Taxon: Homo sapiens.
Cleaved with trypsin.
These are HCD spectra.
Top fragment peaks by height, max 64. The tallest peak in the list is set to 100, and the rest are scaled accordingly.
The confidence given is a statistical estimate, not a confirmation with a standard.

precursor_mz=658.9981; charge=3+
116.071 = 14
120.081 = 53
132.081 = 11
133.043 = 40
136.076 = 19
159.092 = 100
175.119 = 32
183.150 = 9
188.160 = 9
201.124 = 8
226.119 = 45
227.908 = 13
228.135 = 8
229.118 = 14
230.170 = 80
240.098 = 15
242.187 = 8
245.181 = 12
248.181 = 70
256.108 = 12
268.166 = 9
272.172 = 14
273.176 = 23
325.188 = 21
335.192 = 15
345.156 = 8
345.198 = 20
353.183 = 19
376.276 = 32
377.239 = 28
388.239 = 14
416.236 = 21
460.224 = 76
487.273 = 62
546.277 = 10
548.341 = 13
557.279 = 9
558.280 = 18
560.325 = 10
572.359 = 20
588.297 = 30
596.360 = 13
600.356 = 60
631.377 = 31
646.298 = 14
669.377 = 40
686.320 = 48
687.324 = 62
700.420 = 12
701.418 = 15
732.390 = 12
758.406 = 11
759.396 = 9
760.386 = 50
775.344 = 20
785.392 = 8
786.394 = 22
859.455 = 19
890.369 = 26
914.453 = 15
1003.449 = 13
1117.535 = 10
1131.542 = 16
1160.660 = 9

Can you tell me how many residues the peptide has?
It contains 15 residues.

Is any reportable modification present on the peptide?
Yes (a TMT 6/10/11-plex tag on the N-terminus and carbamidomethylation on C5).

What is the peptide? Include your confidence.
[TMT6plex]-DAALC[Carbamidomethyl]VLIDEMNERP
Confidence: secure

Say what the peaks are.
230.170 intact tag
487.273 b3
600.356 b4
760.386 b5
133.043 Imm-C(cam)
890.369 y7
416.236 b2
572.359 a4
775.344 y6
345.198 b1
859.455 b6
388.239 a2
272.172 y2
646.298 y5
116.071 y1
1003.449 y8
732.390 a5
345.156 int ALC[Carbamidomethyl]

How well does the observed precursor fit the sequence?
-1.5 ppm, based on a calculated m/z of 658.9991.

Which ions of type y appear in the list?
y1, y2, y5, y6, y7 and y8.